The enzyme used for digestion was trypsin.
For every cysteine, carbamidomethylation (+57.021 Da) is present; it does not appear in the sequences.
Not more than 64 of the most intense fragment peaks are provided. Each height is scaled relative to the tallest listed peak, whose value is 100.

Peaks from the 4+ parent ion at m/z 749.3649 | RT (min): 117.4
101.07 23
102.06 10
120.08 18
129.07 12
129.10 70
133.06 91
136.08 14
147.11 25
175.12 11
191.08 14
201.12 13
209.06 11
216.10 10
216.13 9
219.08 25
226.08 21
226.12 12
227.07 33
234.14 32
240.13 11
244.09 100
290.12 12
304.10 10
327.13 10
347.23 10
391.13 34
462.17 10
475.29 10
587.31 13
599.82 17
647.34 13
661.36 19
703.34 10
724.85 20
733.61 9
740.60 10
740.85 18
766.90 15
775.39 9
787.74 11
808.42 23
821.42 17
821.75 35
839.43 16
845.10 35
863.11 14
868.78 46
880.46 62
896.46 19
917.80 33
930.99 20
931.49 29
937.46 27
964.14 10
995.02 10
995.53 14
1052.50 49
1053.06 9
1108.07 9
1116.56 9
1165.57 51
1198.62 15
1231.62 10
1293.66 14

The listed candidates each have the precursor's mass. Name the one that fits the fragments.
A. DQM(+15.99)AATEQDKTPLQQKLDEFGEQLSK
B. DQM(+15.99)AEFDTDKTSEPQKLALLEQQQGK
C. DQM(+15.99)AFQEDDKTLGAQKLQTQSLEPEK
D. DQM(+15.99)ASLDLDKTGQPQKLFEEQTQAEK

A, which is DQM(+15.99)AATEQDKTPLQQKLDEFGEQLSK. Ion types: b and y; matched: 25 for A, 7 for B, 8 for C and 9 for D.

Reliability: 99%
Fragment matches: 244.09 -> b2, 129.10 -> y1-H2O, 880.46 -> y15++, 1165.57 -> y10, 1052.50 -> y9, 868.78 -> y23+++, 821.75 -> y21+++ 13C, 845.10 -> y22+++, 391.13 -> b3, 227.07 -> b2-NH3, 917.80 -> y24+++, 234.14 -> y2, 931.49 -> y16++ 13C, 937.46 -> y8, 147.11 -> y1, 219.08 -> int M(+15.99)A, 101.07 -> imm(Q), 808.42 -> y7, 226.08 -> b2-H2O, 930.99 -> y16++, 661.36 -> y6, 120.08 -> imm(F), 821.42 -> y21+++, 191.08 -> int M(+15.99)A-CO, 1293.66 -> y11, 201.12 -> int LS, 587.31 -> y15+++, 647.34 -> y11++, 290.12 -> int M(+15.99)AA, 787.74 -> y20+++, 216.10 -> a2, 347.23 -> y3, 327.13 -> b3-CH4SO, 102.06 -> imm(E), 475.29 -> y4, 462.17 -> b4, 1231.62 -> y21++, 995.02 -> y17++, 216.13 -> y2-H2O, 1108.07 -> y19-NH3++, 775.39 -> y13++